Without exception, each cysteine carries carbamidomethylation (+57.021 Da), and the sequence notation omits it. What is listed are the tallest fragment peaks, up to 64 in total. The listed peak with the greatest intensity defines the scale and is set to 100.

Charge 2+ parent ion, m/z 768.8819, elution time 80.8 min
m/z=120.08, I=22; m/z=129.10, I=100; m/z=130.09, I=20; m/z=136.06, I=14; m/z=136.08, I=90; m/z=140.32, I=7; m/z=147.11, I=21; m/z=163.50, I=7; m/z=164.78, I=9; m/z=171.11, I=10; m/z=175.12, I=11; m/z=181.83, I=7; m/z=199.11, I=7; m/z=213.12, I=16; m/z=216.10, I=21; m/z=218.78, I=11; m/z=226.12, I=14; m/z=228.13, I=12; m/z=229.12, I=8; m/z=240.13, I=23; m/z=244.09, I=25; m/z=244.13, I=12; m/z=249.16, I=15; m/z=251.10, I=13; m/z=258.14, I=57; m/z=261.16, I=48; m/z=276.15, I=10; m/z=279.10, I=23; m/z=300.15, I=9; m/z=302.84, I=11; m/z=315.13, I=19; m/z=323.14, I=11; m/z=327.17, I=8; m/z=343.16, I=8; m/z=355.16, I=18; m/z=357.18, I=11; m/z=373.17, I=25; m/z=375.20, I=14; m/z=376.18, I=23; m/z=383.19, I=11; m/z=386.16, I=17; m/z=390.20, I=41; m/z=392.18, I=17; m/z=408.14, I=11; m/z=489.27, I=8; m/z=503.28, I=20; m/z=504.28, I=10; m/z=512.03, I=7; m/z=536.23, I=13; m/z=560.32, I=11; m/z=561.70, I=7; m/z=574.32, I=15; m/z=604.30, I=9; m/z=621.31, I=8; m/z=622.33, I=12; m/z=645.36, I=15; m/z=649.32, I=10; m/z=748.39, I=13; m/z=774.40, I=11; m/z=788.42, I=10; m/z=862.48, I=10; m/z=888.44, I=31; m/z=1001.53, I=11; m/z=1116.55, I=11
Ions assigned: 129.10 is y1-H2O, 130.09 is y1-NH3, 136.08 is Y immonium, 147.11 is y1, 240.13 is b3-H2O, 258.14 is b3, 276.15 is y2, 315.13 is internal NEA, 357.18 is internal INE, 373.17 is y3-NH3, 386.16 is internal NEAA, 390.20 is y3, 503.28 is y4, 536.23 is b5, 574.32 is y5, 645.36 is y6, 649.32 is b6, 774.40 is y7, 888.44 is y8, 1001.53 is y9, 1116.55 is y10
Match: SGLYDINEAALNEK (near certain, 99%)
PTMs: none; Matched intensity: 51%; Bond coverage: 11 of 13; Organism: Proteus mirabilis; Observed mass: 1535.749 Da

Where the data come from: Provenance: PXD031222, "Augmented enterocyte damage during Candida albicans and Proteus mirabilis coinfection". The study's record names Candida albicans and Proteus mirabilis HI4320. Recorded for this sample: strain: HI4320; medium: KBM cell culture medium; treatment: none (unconditioned medium); time: 5 h. Digest: trypsin. Data acquired on Q Exactive HF.